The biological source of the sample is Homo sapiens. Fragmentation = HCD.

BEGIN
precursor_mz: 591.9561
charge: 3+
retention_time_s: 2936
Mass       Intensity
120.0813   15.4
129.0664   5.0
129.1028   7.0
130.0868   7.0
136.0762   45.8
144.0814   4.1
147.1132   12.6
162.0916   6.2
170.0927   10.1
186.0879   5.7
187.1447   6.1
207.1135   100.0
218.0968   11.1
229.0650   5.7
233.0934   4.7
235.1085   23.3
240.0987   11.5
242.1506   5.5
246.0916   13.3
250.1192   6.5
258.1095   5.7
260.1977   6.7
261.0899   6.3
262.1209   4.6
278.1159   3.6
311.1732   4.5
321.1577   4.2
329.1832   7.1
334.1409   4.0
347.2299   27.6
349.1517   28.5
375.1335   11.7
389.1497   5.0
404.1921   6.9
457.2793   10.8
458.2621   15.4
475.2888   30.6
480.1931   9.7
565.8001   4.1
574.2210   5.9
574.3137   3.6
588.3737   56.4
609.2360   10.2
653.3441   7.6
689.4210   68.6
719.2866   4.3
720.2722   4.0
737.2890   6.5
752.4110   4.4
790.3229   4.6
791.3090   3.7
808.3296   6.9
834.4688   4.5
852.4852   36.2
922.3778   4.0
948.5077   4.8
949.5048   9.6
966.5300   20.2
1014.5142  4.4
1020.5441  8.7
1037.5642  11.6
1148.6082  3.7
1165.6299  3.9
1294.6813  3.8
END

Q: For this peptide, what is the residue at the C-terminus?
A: K, lysine.

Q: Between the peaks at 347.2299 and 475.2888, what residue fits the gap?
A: A gap of 128.0589 fits glutamine (Q), residue mass 128.0586.

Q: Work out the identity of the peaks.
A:
147.1132 y1+
260.1977 y2+
347.2299 y3+
475.2888 y4+
588.3737 y5+
689.4210 y6+
852.4852 y7+
966.5300 y8+
1037.5642 y9+
1165.6299 y10+
235.1085 b2+
349.1517 b3+
480.1931 b4+
609.2360 b5+
737.2890 b6+
808.3296 b7+
922.3778 b8+
129.1028 y1-H2O+
130.0868 y1-NH3+
457.2793 y4-H2O+
458.2621 y4-NH3+
834.4688 y7-H2O+
949.5048 y8-NH3+
1020.5441 y9-NH3+
1148.6082 y10-NH3+
574.3137 y10-H2O++
719.2866 b6-H2O+
720.2722 b6-NH3+
790.3229 b7-H2O+
791.3090 b7-NH3+
207.1135 a2+
321.1577 a3+
186.0879 int. AN
218.0968 int. NM-CO
240.0987 int. EQ-H2O
242.1506 int. IQ
246.0916 int. NM
250.1192 int. NY-CO
258.1095 int. EQ
261.0899 int. ME
262.1209 int. FN
278.1159 int. NY
311.1732 int. IQS-H2O
329.1832 int. IQS
375.1335 int. NME
389.1497 int. MEQ
120.0813 F immonium
136.0762 Y immonium

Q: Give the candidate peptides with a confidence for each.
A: SFNMEQANYTIQSLK [99%]

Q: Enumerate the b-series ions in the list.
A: b2, b3, b4, b5, b6, b7 and b8.